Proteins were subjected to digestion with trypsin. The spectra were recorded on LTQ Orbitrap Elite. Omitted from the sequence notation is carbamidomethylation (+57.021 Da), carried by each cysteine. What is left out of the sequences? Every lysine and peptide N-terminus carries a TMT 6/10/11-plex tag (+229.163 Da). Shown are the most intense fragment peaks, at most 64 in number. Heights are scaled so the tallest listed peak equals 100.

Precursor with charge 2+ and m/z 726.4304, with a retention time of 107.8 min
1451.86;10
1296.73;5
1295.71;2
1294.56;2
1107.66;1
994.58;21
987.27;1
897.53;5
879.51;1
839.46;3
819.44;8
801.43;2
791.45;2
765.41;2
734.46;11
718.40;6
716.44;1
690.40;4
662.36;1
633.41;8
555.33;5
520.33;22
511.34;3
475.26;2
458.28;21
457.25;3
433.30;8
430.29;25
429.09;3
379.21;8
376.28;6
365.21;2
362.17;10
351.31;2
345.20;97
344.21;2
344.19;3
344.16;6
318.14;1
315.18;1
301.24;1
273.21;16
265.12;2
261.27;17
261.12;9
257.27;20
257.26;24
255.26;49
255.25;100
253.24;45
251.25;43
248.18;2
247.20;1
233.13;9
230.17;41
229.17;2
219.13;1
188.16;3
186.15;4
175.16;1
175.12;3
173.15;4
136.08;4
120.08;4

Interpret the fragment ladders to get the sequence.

Converting the precursor at m/z 726.4304 (2+) to neutral mass gives 1450.846 Da.

y series, reading in from the C-terminus, initial value water plus a proton (19.018):
y1 376.28: +357.26 = K(+229.16)
y2 433.30: +57.02 = G
y3 520.33: +87.03 = S
y4 633.41: +113.08 = L/I
y5 734.46: +101.05 = T
y6 897.53: +163.07 = Y
y7 994.58: +97.05 = P
y8 1107.66: +113.08 = L/I
Taking the last y ion from MH+ leaves 344.19 = D with the terminal +229.16

Start at 1.007 (a proton) and follow the b series from the N-terminus:
b1 345.20: +344.19 = D with the terminal +229.16
b2 458.28: +113.08 = L/I
b3 555.33: +97.05 = P
b4 718.40: +163.07 = Y
b5 819.44: +101.04 = T

The spectrum matches DIPYTISGK, whose calculated mass is 1450.844 Da. The mass differences alone cannot distinguish L from I.

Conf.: 99%
Ions assigned: 136.08 -> immonium Y; 230.17 -> cleaved tag; 344.16 -> internal PYT-H2O; 345.20 -> b1; 362.17 -> internal PYT; 376.28 -> y1; 430.29 -> a2; 433.30 -> y2; 458.28 -> b2; 475.26 -> internal IPYT; 520.33 -> y3; 555.33 -> b3; 633.41 -> y4; 690.40 -> a4; 716.44 -> y5-H2O; 718.40 -> b4; 734.46 -> y5; 791.45 -> a5; 801.43 -> b5-H2O; 819.44 -> b5; 879.51 -> y6-H2O; 897.53 -> y6; 994.58 -> y7; 1107.66 -> y8; 1451.86 -> precursor